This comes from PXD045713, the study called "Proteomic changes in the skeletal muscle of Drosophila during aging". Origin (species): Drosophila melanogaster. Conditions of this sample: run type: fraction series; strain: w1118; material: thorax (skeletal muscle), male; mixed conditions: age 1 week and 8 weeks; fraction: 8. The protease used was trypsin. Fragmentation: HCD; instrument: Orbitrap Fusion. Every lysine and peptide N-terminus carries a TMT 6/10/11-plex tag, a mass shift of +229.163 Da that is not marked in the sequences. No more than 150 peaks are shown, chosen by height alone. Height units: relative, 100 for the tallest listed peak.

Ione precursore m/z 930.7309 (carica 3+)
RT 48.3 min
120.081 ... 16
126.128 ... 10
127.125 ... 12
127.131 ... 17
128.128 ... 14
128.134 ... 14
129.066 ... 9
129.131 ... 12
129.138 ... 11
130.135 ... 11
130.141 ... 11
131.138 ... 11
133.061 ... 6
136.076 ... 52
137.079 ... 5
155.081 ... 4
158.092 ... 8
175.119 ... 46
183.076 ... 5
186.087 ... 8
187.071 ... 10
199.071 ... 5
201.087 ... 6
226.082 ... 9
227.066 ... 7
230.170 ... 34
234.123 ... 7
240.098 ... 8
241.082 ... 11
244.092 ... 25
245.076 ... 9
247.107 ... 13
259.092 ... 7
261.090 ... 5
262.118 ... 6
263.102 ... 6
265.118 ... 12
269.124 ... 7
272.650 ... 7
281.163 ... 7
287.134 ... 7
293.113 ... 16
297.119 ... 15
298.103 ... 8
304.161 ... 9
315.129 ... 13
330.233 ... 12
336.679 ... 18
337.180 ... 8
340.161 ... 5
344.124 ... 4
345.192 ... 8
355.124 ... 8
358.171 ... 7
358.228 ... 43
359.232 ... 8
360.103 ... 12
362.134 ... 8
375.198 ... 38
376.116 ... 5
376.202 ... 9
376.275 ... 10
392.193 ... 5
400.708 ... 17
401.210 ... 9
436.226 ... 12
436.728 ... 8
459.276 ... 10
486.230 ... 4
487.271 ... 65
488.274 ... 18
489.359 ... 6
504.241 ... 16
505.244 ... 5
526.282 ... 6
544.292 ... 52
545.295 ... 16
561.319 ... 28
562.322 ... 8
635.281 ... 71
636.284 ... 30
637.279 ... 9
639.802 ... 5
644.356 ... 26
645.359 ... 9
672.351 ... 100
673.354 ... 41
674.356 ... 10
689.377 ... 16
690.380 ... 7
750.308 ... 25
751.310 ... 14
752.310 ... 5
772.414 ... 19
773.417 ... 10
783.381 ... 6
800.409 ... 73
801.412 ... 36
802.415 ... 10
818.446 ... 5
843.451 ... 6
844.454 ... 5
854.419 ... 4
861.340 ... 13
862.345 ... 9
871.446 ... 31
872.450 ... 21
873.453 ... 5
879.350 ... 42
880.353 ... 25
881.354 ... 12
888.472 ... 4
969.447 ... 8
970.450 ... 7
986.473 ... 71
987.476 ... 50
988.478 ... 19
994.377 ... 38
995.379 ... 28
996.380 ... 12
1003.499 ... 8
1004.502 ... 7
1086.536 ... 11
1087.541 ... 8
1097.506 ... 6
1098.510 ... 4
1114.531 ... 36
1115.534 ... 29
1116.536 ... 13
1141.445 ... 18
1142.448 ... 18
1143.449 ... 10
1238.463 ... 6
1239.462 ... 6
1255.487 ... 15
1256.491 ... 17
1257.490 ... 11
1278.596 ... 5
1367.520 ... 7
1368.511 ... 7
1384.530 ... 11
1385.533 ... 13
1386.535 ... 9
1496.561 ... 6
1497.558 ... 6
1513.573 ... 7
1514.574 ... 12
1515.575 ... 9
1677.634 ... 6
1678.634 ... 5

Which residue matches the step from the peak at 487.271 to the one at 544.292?
The observed gap, 57.021, agrees with the residue mass of glycine (G), 57.021.

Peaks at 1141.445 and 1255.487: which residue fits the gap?
They sit 114.042 apart, and that matches asparagine (N) (residue mass 114.043).

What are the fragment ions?
175.119 is y1 +R, 304.161 is y2 +E, 375.198 is y3 +A, 504.241 is y4 +E, 635.281 is y5 +M, 750.308 is y6 +D, 879.350 is y7 +E, 994.377 is y8 +D, 1141.445 is y9 +F, 1255.487 is y10 +N, 1384.530 is y11 +E, 1513.573 is y12 +E, 358.228 is b1 +Q, 487.271 is b2 +E, 544.292 is b3 +G, 672.351 is b4 +Q, 800.409 is b5 +Q, 871.446 is b6 +A, 986.473 is b7 +D, 1114.531 is b8 +Q, 158.092 is y1-NH3, 287.134 is y2-NH3, 358.171 is y3-NH3, 486.230 is y4-H2O, 861.340 is y7-H2O, 1238.463 is y10-NH3, 526.282 is b3-H2O, 783.381 is b5-NH3, 854.419 is b6-NH3, 969.447 is b7-NH3, 1097.506 is b8-NH3, 330.233 is a1, 459.276 is a2, 644.356 is a4, 772.414 is a5, 843.451 is a6, 1086.536 is a8, 183.076 is EA-H2O internal, 186.087 is GQ internal, 187.071 is EG internal, 201.087 is EA internal, 227.066 is DE-H2O internal, 234.123 is NF-CO internal, 241.082 is EE-H2O internal, 244.092 is DQ internal, 245.076 is DE internal, 259.092 is EE internal, 261.090 is ME internal, 262.118 is NF internal, 263.102 is FD internal, 265.118 is YE-CO internal, 293.113 is YE internal, 297.119 is EGQ-H2O internal, 315.129 is EGQ internal, 360.103 is DED internal, 376.116 is EDM internal, 120.081 is imm. F, 136.076 is imm. Y, 230.170 is cleaved tag, 126.128 is reporter ion, 127.125 is reporter ion, 127.131 is reporter ion, 128.128 is reporter ion, 128.134 is reporter ion, 129.131 is reporter ion, 129.138 is reporter ion, 130.135 is reporter ion, 130.141 is reporter ion, 131.138 is reporter ion, 137.079 is imm. Y M+1, 359.232 is b1 M+1, 376.202 is y3 M+1, 488.274 is b2 M+1, 505.244 is y4 M+1, 545.295 is b3 M+1, 636.284 is y5 M+1, 645.359 is a4 M+1, 673.354 is b4 M+1, 674.356 is b4 M+2, 751.310 is y6 M+1, 752.310 is y6 M+2, 773.417 is a5 M+1, 801.412 is b5 M+1, 802.415 is b5 M+2, 844.454 is a6 M+1, 862.345 is y7-H2O M+1, 872.450 is b6 M+1, 873.453 is b6 M+2, 880.353 is y7 M+1, 881.354 is y7 M+2, 970.450 is b7-NH3 M+1, 987.476 is b7 M+1, 988.478 is b7 M+2, 995.379 is y8 M+1, 996.380 is y8 M+2, 1087.541 is a8 M+1, 1098.510 is b8-NH3 M+1, 1115.534 is b8 M+1, 1116.536 is b8 M+2, 1142.448 is y9 M+1, 1143.449 is y9 M+2, 1239.462 is y10-NH3 M+1, 1256.491 is y10 M+1, 1257.490 is y10 M+2, 1385.533 is y11 M+1, 1386.535 is y11 M+2

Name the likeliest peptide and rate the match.
QEGQQADQYEENFDEDMEAER (confidence 90%)

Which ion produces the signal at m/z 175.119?
m/z 175.119 is due to y1, that is, the last residue (R), charge 1+.

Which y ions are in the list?
y1, y2, y3, y4, y5, y6, y7, y8, y9, y10, y11 and y12.

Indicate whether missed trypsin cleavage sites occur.
No.

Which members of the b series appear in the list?
b1, b2, b3, b4, b5, b6, b7 and b8.